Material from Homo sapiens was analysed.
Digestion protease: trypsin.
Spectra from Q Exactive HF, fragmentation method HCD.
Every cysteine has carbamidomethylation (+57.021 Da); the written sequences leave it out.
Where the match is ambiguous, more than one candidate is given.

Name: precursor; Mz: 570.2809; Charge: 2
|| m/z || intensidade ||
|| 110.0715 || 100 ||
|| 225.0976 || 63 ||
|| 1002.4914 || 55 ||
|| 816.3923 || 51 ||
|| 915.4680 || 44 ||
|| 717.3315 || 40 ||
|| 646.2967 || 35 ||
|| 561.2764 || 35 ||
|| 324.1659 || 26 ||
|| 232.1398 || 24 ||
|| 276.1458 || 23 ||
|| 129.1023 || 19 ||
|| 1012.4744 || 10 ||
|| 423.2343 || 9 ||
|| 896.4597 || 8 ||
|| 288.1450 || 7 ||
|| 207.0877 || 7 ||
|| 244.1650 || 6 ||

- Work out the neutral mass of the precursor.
  1138.547 Da [(m/z − 1.00728) × 2].

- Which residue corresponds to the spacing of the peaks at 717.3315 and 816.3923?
  The distance between the peaks is 99.0608, which fits the residue mass of valine (V), 99.0684.

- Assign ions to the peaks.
  y2 +GR at 232.1398, y8 at 646.2967, y9 +A at 717.3315, y10 +V at 816.3923, y11 +V at 915.4680, y12 +S at 1002.4914, b2 +HS at 225.0976, b3 +V at 324.1659, b4 +V at 423.2343, b6^2 +AG at 276.1458, b2-H2O at 207.0877, precursor-H2O^2 at 561.2764, imm(H) at 110.0715

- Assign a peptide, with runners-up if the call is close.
  HSVVAGGGGGEGR - confident, 99%

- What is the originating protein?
  La-related protein 1 (LARP1, Q6PKG0), residues 1039 to 1051.

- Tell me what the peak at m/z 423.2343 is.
  m/z 423.2343 is identified as b4, representing the first 4 residues (HSVV), charge 1+.

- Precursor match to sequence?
  Against the calculated m/z of 570.2812, the error is -0.6 ppm.